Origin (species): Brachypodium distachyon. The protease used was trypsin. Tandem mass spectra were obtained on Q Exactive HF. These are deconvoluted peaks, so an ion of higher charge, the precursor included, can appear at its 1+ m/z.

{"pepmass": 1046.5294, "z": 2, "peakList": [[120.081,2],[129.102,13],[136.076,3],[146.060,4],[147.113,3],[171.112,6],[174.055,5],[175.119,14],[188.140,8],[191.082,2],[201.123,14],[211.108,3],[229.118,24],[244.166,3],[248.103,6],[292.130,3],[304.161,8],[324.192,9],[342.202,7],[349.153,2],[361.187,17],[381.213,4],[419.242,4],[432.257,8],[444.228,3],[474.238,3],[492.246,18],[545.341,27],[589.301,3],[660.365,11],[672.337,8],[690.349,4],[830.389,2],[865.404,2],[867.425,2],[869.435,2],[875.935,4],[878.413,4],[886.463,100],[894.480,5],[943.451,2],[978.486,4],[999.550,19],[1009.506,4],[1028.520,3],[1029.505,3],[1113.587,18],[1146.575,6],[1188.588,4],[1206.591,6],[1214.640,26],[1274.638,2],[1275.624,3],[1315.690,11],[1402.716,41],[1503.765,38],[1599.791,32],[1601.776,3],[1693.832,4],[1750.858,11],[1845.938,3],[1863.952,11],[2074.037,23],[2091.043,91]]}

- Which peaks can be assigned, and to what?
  [(175.12, "y1"), (304.16, "y2"), (432.26, "y3"), (545.34, "y4"), (660.37, "y5"), (886.46, "y7"), (999.55, "y8"), (1113.59, "y9"), (1214.64, "y10"), (1315.69, "y11"), (1402.72, "y12"), (1503.77, "y13"), (1693.83, "y14"), (1750.86, "y15"), (875.94, "y15++"), (1863.95, "y16"), (229.12, "b2"), (342.20, "b3"), (589.30, "b5"), (690.35, "b6"), (878.41, "b8"), (1206.59, "b11"), (869.44, "y7-NH3"), (867.43, "y15-NH3++"), (1845.94, "y16-H2O"), (211.11, "b2-H2O"), (324.19, "b3-H2O"), (381.21, "b4-H2O"), (672.34, "b6-H2O"), (1188.59, "b11-H2O"), (201.12, "a2"), (171.11, "int LG"), (248.10, "int GW[+3.9949]"), (292.13, "int W[+3.9949]T"), (349.15, "int GW[+3.9949]T"), (361.19, "int LGW[+3.9949]")]

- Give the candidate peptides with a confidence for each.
  EVLGW[+3.9949]TSTTNLPEDLKER
Probability: 0.90

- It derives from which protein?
  NAD-dependent epimerase/dehydratase domain-containing protein (LOC100829026, I1H2M6), residues 342 to 359.